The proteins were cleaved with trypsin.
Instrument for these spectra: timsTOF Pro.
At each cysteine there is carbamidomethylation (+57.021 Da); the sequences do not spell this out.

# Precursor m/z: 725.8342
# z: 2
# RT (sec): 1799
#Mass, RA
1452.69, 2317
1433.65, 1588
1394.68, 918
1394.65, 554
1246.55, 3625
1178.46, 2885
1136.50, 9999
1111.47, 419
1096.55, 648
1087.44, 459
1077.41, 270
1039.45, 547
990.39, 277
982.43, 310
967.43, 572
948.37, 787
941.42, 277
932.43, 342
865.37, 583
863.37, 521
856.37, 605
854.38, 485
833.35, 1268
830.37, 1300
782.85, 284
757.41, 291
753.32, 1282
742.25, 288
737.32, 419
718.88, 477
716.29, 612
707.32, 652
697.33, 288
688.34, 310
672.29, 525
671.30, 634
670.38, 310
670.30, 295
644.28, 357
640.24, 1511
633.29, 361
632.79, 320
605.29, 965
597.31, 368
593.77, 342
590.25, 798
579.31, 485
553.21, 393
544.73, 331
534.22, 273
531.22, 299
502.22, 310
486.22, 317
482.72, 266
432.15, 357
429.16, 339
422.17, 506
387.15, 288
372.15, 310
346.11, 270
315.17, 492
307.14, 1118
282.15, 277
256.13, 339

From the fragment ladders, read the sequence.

Precursor record: m/z 725.8342 | charge 2+ | neutral mass 1449.654 Da.

From the C-terminus, the y series, with water plus one proton (19.018) as its origin:
y2 307.14: +288.12 = maybe C(+57.02) + K; order not shown
y3 422.17: +115.03 = D
y4 553.21: +131.04 = M
y5 640.24: +87.03 = S
y6 753.32: +113.08 = L/I
y7 854.38: +101.06 = T
y8 982.43: +128.05 = Q
y9 1039.45: +57.02 = G
y10 1136.50: +97.05 = P
Between the last y ion and the whole peptide (MH+): 314.16 = maybe K + W; order not shown

b series | from N-terminus | start H+ (1.007):
b? 315.17: +314.16 = maybe K + W; order not shown
b? 597.31: +282.14 = a gap, left open

The steps fix [gap 314.16]PGQTLSMD[gap 288.12], where a mass stands for residues that they leave open. Leu and Ile weigh the same, so both are written L.

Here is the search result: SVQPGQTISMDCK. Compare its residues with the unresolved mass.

SVQ weighs 314.159, for the gap of 314.16.
C(+57.02)K weighs 288.126, for the gap of 288.12.
Whole peptide: calculated 1449.659 Da, measured 1449.654.

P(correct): 99%
Explained peaks:
- 307.14: y2+
- 315.17: b3+
- 422.17: y3+
- 482.72: y8-H2O++
- 553.21: y4+
- 597.31: b6+
- 632.79: y11++
- 633.29: y11++ M+1
- 640.24: y5+
- 753.32: y6+
- 854.38: y7+
- 982.43: y8+
- 1039.45: y9+
- 1136.50: y10+
- 1246.55: y11-H2O+